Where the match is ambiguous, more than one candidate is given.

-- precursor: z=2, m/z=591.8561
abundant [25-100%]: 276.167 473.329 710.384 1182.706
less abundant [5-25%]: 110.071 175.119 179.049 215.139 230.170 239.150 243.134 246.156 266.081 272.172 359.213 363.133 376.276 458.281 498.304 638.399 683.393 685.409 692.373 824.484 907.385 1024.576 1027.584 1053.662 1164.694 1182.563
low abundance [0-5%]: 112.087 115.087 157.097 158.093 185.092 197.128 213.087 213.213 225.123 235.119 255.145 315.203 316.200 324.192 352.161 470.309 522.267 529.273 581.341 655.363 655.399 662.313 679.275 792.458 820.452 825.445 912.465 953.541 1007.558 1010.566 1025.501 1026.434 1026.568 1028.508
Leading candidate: EIVRPDPK[+229.1629] (confidence 98%)
Monoisotopic mass: 1181.6971 Da; Precursor error: +0.5 ppm; Intensity explained: 57%; From protein: Periplakin (PPL, O60437); Residues: 1176-1183; Precursor neutral mass: 1181.698 Da; Residues whose order the peaks leave open: V3-R4, P5-D6
Fragment annotation: 376.276 (y(1)), 473.329 (y(2)), 685.409 (y(4)), 1053.662 (y(7)), 243.134 (b(2)), 498.304 (b(4)), 710.384 (b(6)), 824.484 (y(5)-NH3), 225.123 (b(2)-H2O), 324.192 (b(3)-H2O), 692.373 (b(6)-H2O), 215.139 (a(2)), 470.309 (a(4)), 1182.706 (p), 112.087 (imm. R-NH3), 230.170 (whole tag)

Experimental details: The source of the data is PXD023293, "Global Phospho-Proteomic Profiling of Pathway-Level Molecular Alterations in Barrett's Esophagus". The sample originates from Homo sapiens. The proteins underwent trypsin digestion. These spectra were measured on Q Exactive HF-X. Multiply charged fragments may be listed at their singly charged m/z, since the data were charge-deconvoluted.